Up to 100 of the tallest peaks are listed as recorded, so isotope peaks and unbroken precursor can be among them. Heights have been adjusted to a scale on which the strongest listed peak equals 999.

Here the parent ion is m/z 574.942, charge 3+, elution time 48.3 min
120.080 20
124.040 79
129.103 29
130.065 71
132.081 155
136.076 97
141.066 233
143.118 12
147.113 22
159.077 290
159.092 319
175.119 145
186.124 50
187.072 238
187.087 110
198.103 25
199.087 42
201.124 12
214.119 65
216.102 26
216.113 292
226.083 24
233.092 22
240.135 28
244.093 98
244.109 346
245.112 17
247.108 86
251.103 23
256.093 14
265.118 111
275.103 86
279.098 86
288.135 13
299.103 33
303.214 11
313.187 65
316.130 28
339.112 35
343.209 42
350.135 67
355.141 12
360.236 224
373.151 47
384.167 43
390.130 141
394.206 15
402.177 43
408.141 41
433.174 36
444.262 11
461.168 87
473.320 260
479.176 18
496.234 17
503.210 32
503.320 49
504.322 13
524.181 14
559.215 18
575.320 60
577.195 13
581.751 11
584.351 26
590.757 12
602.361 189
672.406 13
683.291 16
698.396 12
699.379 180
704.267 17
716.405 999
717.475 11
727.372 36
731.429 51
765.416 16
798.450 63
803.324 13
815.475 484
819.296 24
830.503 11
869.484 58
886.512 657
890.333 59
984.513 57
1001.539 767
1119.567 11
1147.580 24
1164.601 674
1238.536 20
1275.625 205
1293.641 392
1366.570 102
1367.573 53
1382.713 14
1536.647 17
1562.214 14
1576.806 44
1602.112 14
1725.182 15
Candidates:
1. GEGWEYDAVNEIGKR: almost certain, 99%
Mods: none
Calculated monoisotopic mass: 1721.8009 Da
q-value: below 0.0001
Observed mass: 1721.804 Da
Fragment annotation:
175.119  y1
303.214  y2
360.236  y3
473.320  y4
602.361  y5
716.405  y6
815.475  y7
886.512  y8
1001.539  y9
1164.601  y10
1293.641  y11
187.072  b2
244.093  b3
559.215  b5
343.209  y3-NH3
584.351  y5-H2O
698.396  y6-H2O
699.379  y6-NH3
798.450  y7-NH3
869.484  y8-NH3
984.513  y9-NH3
1147.580  y10-NH3
1275.625  y11-H2O
226.083  b3-H2O
704.267  b6-H2O
819.296  b7-H2O
890.333  b8-H2O
159.077  a2
186.124  internal-GK
214.119  internal-VN
216.113  internal-GW-CO
244.109  internal-GW
251.103  internal-YD-CO
279.098  internal-YD
288.135  internal-WE-CO
316.130  internal-WE
350.135  internal-YDA
355.141  internal-EGW-H2O
373.151  internal-EGW
390.130  internal-EYD-H2O
408.141  internal-EYD
479.176  internal-EYDA
136.076  immonium Y
159.092  immonium W
245.112  internal-GW M+1
Likely co-fragmented peptide: HNMILGHESC[+57.0215]GEVVEVGSLVK (4+), giving y1 147.113, b4 496.234, y5 503.320, y7 731.429, y8 830.503

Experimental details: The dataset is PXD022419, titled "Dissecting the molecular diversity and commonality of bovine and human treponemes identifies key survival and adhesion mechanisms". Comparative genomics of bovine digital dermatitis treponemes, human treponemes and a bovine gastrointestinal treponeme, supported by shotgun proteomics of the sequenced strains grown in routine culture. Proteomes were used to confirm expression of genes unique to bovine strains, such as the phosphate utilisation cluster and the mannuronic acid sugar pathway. Conditions of this sample: organism: Treponema phagedenis; material: cell pellet. Cleaved with trypsin. MS/MS acquired on Q Exactive.